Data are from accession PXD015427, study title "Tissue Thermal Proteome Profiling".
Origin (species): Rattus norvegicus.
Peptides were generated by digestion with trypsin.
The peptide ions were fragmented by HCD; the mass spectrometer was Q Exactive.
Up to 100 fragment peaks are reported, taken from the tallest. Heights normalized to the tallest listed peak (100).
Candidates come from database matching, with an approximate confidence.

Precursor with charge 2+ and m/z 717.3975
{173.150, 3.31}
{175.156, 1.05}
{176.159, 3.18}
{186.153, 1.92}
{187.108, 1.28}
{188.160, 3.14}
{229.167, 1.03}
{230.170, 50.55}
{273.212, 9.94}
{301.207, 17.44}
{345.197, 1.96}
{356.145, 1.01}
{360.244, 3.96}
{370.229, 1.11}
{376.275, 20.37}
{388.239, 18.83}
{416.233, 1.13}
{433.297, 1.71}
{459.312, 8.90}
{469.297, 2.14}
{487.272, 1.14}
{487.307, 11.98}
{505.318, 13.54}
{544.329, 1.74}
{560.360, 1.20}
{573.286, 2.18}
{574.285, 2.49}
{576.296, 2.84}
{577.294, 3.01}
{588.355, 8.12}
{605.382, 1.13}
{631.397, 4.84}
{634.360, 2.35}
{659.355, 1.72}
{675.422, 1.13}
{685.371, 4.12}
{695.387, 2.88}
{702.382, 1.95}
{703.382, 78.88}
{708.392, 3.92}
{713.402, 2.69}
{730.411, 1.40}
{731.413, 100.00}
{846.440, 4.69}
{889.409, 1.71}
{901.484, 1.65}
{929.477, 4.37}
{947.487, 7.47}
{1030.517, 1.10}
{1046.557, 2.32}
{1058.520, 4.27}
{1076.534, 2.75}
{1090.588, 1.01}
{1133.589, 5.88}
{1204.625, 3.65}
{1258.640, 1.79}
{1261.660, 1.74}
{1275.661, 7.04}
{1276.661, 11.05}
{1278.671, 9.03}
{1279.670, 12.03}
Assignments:
187.108	internal-SV
230.170	whole tag
273.212	a1
301.207	b1
356.145	internal-PEE
360.244	a2
370.229	b2-H2O
376.275	y1
388.239	b2
459.312	a3
469.297	b3-H2O
487.307	b3
505.318	y2
560.360	a4
588.355	b4
634.360	y3
685.371	b5-H2O
703.382	b5
708.392	prec-H2O++
713.402	y4-H2O
731.413	y4
846.440	y5
901.484	a7
929.477	b7
947.487	y6
1046.557	y7
1058.520	b8
1133.589	y8
Candidate: [TMT6plex]-ASVTDPEEK[TMT6plex]
Chance of being right: 0.99
Also possible: n/a
Mods: a TMT 6/10/11-plex tag on the N-terminus and a TMT 6/10/11-plex tag on K9 | Theoretical neutral mass: 1432.7815 Da | Precursor mass error: -0.7 ppm | Cleavages seen: 8 of 8 | Source protein: Sister chromatid cohesion protein PDS5 homolog B (Pds5b, Q6TRW4) | Location: 1220-1228 | Taxon: Rattus norvegicus | Order taken from the database: none